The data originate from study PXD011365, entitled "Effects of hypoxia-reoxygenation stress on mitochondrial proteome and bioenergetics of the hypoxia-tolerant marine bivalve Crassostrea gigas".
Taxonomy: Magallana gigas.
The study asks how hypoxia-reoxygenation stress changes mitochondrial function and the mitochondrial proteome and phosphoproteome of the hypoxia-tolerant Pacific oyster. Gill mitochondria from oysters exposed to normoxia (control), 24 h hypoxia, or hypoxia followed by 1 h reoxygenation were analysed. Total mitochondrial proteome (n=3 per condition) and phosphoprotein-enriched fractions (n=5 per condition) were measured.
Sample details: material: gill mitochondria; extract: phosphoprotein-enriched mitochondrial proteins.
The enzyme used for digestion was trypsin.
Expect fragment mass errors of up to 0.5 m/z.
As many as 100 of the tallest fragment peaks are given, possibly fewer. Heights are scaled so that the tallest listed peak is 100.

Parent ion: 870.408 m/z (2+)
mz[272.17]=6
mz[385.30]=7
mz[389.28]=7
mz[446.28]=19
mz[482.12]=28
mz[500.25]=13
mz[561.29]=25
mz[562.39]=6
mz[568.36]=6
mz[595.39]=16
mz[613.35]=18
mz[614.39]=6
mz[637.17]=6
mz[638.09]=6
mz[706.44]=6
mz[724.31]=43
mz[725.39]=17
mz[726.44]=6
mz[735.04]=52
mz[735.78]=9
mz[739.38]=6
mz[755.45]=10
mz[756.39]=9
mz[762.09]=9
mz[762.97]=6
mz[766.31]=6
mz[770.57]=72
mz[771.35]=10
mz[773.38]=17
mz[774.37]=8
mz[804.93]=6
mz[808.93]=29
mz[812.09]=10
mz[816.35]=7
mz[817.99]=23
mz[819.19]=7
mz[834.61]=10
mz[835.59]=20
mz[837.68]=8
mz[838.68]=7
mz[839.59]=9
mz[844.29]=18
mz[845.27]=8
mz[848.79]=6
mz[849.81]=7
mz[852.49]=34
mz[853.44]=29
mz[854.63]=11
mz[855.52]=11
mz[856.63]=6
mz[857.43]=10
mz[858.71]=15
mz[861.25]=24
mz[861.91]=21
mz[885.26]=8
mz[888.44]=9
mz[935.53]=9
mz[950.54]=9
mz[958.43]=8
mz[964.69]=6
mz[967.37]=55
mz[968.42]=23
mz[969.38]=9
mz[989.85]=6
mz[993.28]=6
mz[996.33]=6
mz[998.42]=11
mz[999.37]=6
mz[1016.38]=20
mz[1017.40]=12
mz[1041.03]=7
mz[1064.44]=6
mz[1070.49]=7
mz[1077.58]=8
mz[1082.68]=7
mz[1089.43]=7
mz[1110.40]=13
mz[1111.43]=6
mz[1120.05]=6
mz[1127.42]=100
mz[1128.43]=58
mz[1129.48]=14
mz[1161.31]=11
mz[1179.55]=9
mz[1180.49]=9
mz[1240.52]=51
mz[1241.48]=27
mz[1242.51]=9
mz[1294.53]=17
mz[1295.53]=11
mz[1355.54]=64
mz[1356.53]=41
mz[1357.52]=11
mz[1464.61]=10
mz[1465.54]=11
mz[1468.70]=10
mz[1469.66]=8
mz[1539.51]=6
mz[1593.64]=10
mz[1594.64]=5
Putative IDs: {"SLALDLC[+57.0215]DQYDGLEK": 0.99}
Modifications: carbamidomethylation on C7 | Monoisotopic mass: 1738.8084 Da | Residues whose order the peaks leave open: S1-L2
Explained peaks: 389.28 = y3, 446.28 = y4, 561.29 = y5, 724.31 = y6, 852.49 = y7, 967.37 = y8, 1127.42 = y9, 1240.52 = y10, 1355.54 = y11, 1468.70 = y12, 735.04 = y12++, 770.57 = y13++, 272.17 = b3, 385.30 = b4, 500.25 = b5, 613.35 = b6, 773.38 = b7, 888.44 = b8, 1016.38 = b9, 1179.55 = b10, 1294.53 = b11, 1464.61 = b13, 1593.64 = b14, 706.44 = y6-H2O, 1110.40 = y9-NH3, 595.39 = b6-H2O, 998.42 = b9-H2O, 861.25 = prec-H2O++, 562.39 = y5 M+1, 614.39 = b6 M+1, 725.39 = y6 M+1, 774.37 = b7 M+1, 968.42 = y8 M+1, 1017.40 = b9 M+1, 1111.43 = y9-NH3 M+1, 1128.43 = y9 M+1, 1241.48 = y10 M+1, 1295.53 = b11 M+1, 1356.53 = y11 M+1, 1465.54 = b13 M+1, 1469.66 = y12 M+1, 1594.64 = b14 M+1